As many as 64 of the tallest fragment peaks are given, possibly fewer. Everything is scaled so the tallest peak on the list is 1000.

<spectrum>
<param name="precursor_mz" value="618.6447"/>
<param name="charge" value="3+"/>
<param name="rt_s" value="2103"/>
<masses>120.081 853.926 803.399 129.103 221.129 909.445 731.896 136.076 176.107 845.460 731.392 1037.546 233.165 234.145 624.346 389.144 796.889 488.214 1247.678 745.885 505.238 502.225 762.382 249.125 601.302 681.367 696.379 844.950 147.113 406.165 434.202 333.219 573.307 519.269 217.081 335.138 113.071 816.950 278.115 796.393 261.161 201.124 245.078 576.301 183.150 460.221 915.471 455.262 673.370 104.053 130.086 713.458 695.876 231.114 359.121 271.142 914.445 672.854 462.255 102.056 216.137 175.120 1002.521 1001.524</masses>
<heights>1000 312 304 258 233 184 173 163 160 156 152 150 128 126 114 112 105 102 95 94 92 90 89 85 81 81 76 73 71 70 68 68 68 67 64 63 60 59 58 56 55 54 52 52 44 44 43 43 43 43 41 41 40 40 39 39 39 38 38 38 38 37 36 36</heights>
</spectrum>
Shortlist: {"FTDENPIKFWNEVSK": "99%"}
Formula: C86H124N20O26 | Mass error: +6.8 ppm | Matched intensity: 57% | Protein match: N-glycosylase/DNA lyase (MMP0304, Q6M0G7) | Species: Methanococcus maripaludis | Neutral mass: 1852.912 Da
Assignments: 147.113 (y1) | 234.145 (y2) | 333.219 (y3) | 462.255 (y4) | 576.301 (y5) | 762.382 (y6) | 909.445 (y7) | 1037.546 (y8) | 519.269 (y8²⁺) | 1247.678 (y10) | 624.346 (y10²⁺) | 681.367 (y11²⁺) | 745.885 (y12²⁺) | 803.399 (y13²⁺) | 853.926 (y14²⁺) | 249.125 (b2) | 129.103 (y1-H2O) | 130.086 (y1-NH3) | 216.137 (y2-H2O) | 672.854 (y11-NH3²⁺) | 231.114 (b2-H2O) | 221.129 (a2) | 217.081 (int. TD) | 245.078 (int. DE) | 359.121 (int. DEN) | 102.056 (imm E) | 120.081 (imm F)

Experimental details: The study covers Nitratidesulfovibrio vulgaris str. Hildenborough and Methanococcus maripaludis S2. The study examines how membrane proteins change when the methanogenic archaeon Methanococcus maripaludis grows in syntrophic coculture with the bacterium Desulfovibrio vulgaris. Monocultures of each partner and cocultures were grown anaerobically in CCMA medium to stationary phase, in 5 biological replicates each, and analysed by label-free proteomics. Enzyme: trypsin. For these measurements the instrument was Orbitrap Exploris 480 and fragmentation was done by HCD.